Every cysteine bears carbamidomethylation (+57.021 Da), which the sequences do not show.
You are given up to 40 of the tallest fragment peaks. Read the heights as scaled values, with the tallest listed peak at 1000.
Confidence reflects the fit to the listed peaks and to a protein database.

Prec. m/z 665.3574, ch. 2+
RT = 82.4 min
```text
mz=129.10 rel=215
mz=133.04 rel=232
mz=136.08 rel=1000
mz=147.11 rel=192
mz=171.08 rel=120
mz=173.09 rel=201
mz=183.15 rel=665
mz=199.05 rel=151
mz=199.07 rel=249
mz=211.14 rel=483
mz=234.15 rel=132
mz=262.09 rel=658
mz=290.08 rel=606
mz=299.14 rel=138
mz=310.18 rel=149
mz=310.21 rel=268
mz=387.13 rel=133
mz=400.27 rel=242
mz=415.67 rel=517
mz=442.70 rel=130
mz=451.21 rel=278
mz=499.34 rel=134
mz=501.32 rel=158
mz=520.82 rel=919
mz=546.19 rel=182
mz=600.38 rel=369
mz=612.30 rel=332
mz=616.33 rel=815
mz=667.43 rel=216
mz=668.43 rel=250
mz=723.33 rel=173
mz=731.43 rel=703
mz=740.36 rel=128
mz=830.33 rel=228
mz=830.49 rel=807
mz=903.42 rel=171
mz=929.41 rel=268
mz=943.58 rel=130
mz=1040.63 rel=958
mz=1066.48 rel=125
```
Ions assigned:
- y9, 1040.63
- y9²⁺, 520.82
- y7, 830.49
- y6, 731.43
- int. PI-CO, 183.15
- a2, 262.09
- b2, 290.08
- int. PI, 211.14
- y5, 600.38
- int. PIV, 310.21
- y3, 400.27
- a1, 133.04
- y1-H2O, 129.10
- y1, 147.11
- y4, 499.34
- b3, 387.13
- y8, 943.58
Rank 1: CEPIVMTVPRK (99%)
Elemental formula: C57H100N16O16S2 | Mass error: +4.3 ppm | Matched intensity: 56% | Protein's organism: Homo sapiens | Neutral mass: 1328.700 Da | Residues the ladder does not order: C1-E2, P9-R10

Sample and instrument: The sample was prepared from Homo sapiens. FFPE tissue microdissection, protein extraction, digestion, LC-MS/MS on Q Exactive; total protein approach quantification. Experimental condition: material: colorectal tissue, microdissected cells (FFPE); clinical group: cancer. Peptides were produced with trypsin as the protease. Fragmentation was done with HCD.